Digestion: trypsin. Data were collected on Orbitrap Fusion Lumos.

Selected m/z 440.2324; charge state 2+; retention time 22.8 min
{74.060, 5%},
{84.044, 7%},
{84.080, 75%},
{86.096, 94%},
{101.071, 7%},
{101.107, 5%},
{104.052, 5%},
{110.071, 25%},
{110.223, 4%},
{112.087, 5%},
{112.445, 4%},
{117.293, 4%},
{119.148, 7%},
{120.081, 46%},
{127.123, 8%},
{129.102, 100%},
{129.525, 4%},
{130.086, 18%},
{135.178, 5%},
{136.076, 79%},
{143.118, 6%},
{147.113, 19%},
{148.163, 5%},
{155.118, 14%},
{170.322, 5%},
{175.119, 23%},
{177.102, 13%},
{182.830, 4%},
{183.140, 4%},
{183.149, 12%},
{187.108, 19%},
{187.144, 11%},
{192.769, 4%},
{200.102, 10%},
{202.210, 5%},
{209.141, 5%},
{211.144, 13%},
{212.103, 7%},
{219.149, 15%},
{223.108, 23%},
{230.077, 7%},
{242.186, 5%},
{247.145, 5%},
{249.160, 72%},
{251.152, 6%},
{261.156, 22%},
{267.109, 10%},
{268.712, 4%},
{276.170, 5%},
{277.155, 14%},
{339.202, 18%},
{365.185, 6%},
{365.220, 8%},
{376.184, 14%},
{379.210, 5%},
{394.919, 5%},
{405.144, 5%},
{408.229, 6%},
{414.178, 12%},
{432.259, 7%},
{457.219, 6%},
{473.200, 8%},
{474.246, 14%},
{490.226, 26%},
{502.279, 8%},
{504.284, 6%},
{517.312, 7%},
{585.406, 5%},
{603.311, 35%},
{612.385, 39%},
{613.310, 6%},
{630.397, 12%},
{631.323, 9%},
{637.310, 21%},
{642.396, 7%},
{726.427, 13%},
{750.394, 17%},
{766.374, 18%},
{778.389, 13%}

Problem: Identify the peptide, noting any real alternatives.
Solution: LYINDNK, confident

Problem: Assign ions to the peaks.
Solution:
84.080 → imm(K-NH3)
86.096 → imm(L/I)
101.107 → imm(K)
129.102 → y1-H2O
130.086 → y1-NH3
136.076 → imm(Y)
147.113 → y1
249.160 → a2
261.156 → y2
277.155 → b2
376.184 → y3
473.200 → y4-NH3
490.226 → y4
504.284 → b4
603.311 → y5
766.374 → y6
Further peaks fit a co-eluting peptide: VFEHFAK/2 at m/z 439.23, with b2 247.145, y3 365.220, y4 502.279, y5 631.323, y6 778.389